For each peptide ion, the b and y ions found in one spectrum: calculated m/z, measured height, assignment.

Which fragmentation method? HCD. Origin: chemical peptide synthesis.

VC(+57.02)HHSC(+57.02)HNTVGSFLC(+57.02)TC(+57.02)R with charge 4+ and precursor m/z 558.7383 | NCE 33
m/z 175.119: 14 "y1"
m/z 298.618: 7 "y4^2+"
m/z 335.150: 10 "y2"
m/z 355.160: 5 "y5^2+"
m/z 378.484: 2 "b9^3+"
m/z 397.165: 7 "b3"
m/z 436.197: 38 "y3"
m/z 459.677: 2 "b7^2+"
m/z 516.698: 16 "b8^2+"
m/z 534.224: 2 "b4"
m/z 567.222: 27 "b9^2+"
m/z 596.228: 100 "y4"
m/z 616.756: 16 "b10^2+"
m/z 645.267: 19 "b11^2+"
m/z 688.783: 19 "b12^2+"
m/z 709.312: 22 "y5"
m/z 762.317: 6 "b13^2+"
m/z 918.346: 2 "b7"
m/z 1000.434: 4 "y8"
m/z 1032.389: 1 "b8"

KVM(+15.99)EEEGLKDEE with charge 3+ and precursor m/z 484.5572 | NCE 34
m/z 148.060: 100 "y1"
m/z 228.171: 7 "b2"
m/z 252.628: 4 "b4^2+"
m/z 317.149: 5 "b5^2+"
m/z 375.206: 23 "b3"
m/z 504.249: 39 "b4"
m/z 520.225: 50 "y4"
m/z 588.284: 25 "b10^2+"
m/z 633.291: 50 "b5"
m/z 652.806: 11 "b11^2+"
m/z 690.330: 41 "y6"
m/z 762.334: 5 "b6"
m/z 819.355: 16 "b7"
m/z 932.439: 7 "b8"

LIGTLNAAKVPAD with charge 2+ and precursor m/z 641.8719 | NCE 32
m/z 134.045: 3 "y1"
m/z 205.082: 4 "y2"
m/z 227.175: 32 "b2"
m/z 284.197: 10 "b3"
m/z 302.135: 100 "y3"
m/z 385.245: 11 "b4"
m/z 401.203: 10 "y4"
m/z 500.277: 1 "y10^2+"
m/z 529.298: 9 "y5"
m/z 585.330: 1 "y12^2+"
m/z 600.335: 11 "y6"
m/z 612.372: 1 "b6"
m/z 671.372: 7 "y7"
m/z 683.409: 2 "b7"
m/z 754.446: 3 "b8"
m/z 785.415: 10 "y8"
m/z 882.541: 3 "b9"
m/z 898.499: 4 "y9"
m/z 981.609: 15 "b10"
m/z 1056.568: 10 "y11"

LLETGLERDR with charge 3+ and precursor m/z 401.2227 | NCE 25
m/z 175.119: 5 "y1"
m/z 227.175: 6 "b2"
m/z 373.201: 3 "y6^2+"
m/z 423.725: 16 "y7^2+"
m/z 488.246: 100 "y8^2+"
m/z 544.788: 55 "y9^2+"

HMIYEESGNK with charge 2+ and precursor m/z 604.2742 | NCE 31
m/z 147.113: 12 "y1"
m/z 261.156: 13 "y2"
m/z 269.107: 93 "b2"
m/z 318.177: 9 "y3"
m/z 382.191: 27 "b3"
m/z 405.209: 26 "y4"
m/z 534.252: 14 "y5"
m/z 545.254: 8 "b4"
m/z 663.294: 13 "y6"
m/z 674.297: 12 "b5"
m/z 803.339: 11 "b6"
m/z 826.358: 42 "y7"
m/z 890.371: 5 "b7"
m/z 939.442: 100 "y8"
m/z 947.393: 5 "b8"
m/z 1061.436: 6 "b9"
m/z 1070.482: 55 "y9"

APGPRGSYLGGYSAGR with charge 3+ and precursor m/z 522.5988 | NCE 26
m/z 169.097: 4 "b2"
m/z 175.119: 3 "y1"
m/z 232.140: 4 "y2"
m/z 277.140: 8 "y5^2+"
m/z 303.178: 11 "y3"
m/z 334.162: 5 "y7^2+"
m/z 390.210: 44 "y4"
m/z 390.704: 6 "y8^2+"
m/z 393.698: 9 "b8^2+"
m/z 450.240: 17 "b9^2+"
m/z 472.235: 1 "y9^2+"
m/z 478.751: 10 "b10^2+"
m/z 507.262: 7 "b11^2+"
m/z 553.273: 14 "y5"
m/z 588.793: 3 "b12^2+"
m/z 610.294: 27 "y6"
m/z 623.326: 3 "b7"
m/z 632.309: 1 "b13^2+"
m/z 667.316: 100 "y7"
m/z 670.839: 4 "y13^2+"
m/z 699.350: 26 "y14^2+"
m/z 747.876: 11 "y15^2+"
m/z 780.400: 6 "y8"
m/z 786.389: 45 "b8"
m/z 899.473: 18 "b9"
m/z 956.495: 8 "b10"
m/z 1013.516: 10 "b11"

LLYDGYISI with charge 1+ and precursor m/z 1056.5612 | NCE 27
m/z 219.134: 5 "y2"
m/z 227.175: 17 "b2"
m/z 332.218: 6 "y3"
m/z 390.239: 8 "b3"
m/z 495.281: 2 "y4"
m/z 505.266: 17 "b4"
m/z 552.303: 2 "y5"
m/z 562.287: 68 "b5"
m/z 667.330: 2 "y6"
m/z 725.350: 100 "b6"
m/z 830.393: 8 "y7"
m/z 838.435: 30 "b7"
m/z 925.467: 11 "b8"

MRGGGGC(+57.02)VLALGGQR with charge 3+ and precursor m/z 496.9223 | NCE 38
m/z 175.119: 28 "y1"
m/z 258.621: 3 "b6^2+"
m/z 265.656: 2 "y5^2+"
m/z 288.149: 3 "b2"
m/z 303.178: 2 "y2"
m/z 338.636: 9 "b7^2+"
m/z 360.199: 12 "y3"
m/z 388.171: 5 "b8^2+"
m/z 417.220: 100 "y4"
m/z 459.213: 2 "b5"
m/z 516.235: 17 "b6"
m/z 530.305: 72 "y5"
m/z 601.342: 95 "y6"
m/z 676.265: 67 "b7"
m/z 714.426: 37 "y7"
m/z 775.334: 61 "b8"
m/z 813.494: 4 "y8"
m/z 888.418: 8 "b9"
m/z 959.455: 12 "b10"

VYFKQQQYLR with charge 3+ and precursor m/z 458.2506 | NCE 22
m/z 175.119: 1 "y1"
m/z 263.139: 10 "b2"
m/z 451.266: 3 "y3"
m/z 482.272: 9 "y7^2+"
m/z 555.806: 100 "y8^2+"
m/z 579.325: 2 "y4"
m/z 637.338: 44 "y9^2+"
m/z 707.383: 2 "y5"
m/z 835.442: 5 "y6"

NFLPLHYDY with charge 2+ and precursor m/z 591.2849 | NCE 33
m/z 182.081: 15 "y1"
m/z 262.119: 77 "b2"
m/z 297.108: 6 "y2"
m/z 375.203: 62 "b3"
m/z 404.187: 19 "y6^2+"
m/z 460.171: 4 "y3"
m/z 460.729: 2 "y7^2+"
m/z 597.230: 74 "y4"
m/z 710.314: 10 "y5"
m/z 807.367: 100 "y6"
m/z 920.451: 42 "y7"
m/z 1000.489: 1 "b8"
m/z 1067.520: 1 "y8"

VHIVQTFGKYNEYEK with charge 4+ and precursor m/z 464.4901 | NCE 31
m/z 147.113: 34 "y1"
m/z 237.135: 78 "b2"
m/z 276.155: 13 "y2"
m/z 289.176: 6 "b5^2+"
m/z 339.700: 2 "b6^2+"
m/z 350.219: 100 "b3"
m/z 393.189: 5 "y9^3+"
m/z 439.219: 26 "y3"
m/z 449.287: 51 "b4"
m/z 487.235: 13 "y7^2+"
m/z 515.746: 75 "y8^2+"
m/z 540.275: 1 "y13^3+"
m/z 568.261: 12 "y4"
m/z 577.346: 17 "b5"
m/z 589.280: 55 "y9^2+"
m/z 639.804: 28 "y10^2+"
m/z 682.304: 18 "y5"
m/z 845.368: 44 "y6"
m/z 973.463: 4 "y7"
m/z 1030.484: 17 "y8"
m/z 1177.552: 2 "y9"